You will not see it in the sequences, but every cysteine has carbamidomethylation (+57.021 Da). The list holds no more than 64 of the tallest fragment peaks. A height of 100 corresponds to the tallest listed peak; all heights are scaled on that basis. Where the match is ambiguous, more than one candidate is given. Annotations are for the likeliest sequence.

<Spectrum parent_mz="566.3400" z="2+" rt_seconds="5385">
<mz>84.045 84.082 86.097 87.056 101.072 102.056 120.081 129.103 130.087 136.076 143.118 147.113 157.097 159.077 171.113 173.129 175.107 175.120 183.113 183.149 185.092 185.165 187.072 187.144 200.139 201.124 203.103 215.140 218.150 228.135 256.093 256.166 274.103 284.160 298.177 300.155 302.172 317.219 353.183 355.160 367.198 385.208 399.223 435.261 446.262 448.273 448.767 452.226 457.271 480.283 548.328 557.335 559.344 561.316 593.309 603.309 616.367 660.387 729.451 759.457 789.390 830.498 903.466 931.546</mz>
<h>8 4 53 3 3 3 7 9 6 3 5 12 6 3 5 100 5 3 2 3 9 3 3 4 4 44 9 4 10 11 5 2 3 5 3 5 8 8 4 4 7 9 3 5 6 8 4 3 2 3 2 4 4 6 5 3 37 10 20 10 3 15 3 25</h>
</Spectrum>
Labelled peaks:
- a2, 173.129
- imm L/I, 86.097
- b2, 201.124
- y6, 616.367
- y9, 931.546
- y7, 729.451
- y8, 830.498
- y1, 147.113
- y2, 218.150
- y1-H2O, 129.103
- b4-H2O, 385.208
- int. TT, 203.103
- int. TT-H2O, 185.092
- y3, 317.219
- b3, 302.172
- imm E-H2O, 84.045
- y1-NH3, 130.087
- y4, 446.262
- int. TT-CO, 175.107
- int. GLE, 300.155
- int. LG, 171.113
- b3-H2O, 284.160
- int. LG-CO, 143.118
- int. LT, 215.140
- y2-H2O, 200.139
- int. LT-CO, 187.144
- imm K-NH3, 84.082
- prec-H2O(2+), 557.335
- y5, 559.344
- imm E, 102.056
- int. GLEV, 399.223
- y9-H2O(2+), 457.271
- b2-H2O, 183.113
Top hit: SLTTLGLEVAK (prob. 90%)
PTMs: none; Elemental formula: C50H90N12O17; Calculated mass: 1130.6547 Da; Precursor mass error: +9.5 ppm; Protein's organism: Homo sapiens

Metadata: Organism: Homo sapiens. Conditions of this sample: material: cord blood-derived erythroid cells; fraction: SCX fraction 2; method: Q Exactive, label-free. Ions fragmented via HCD.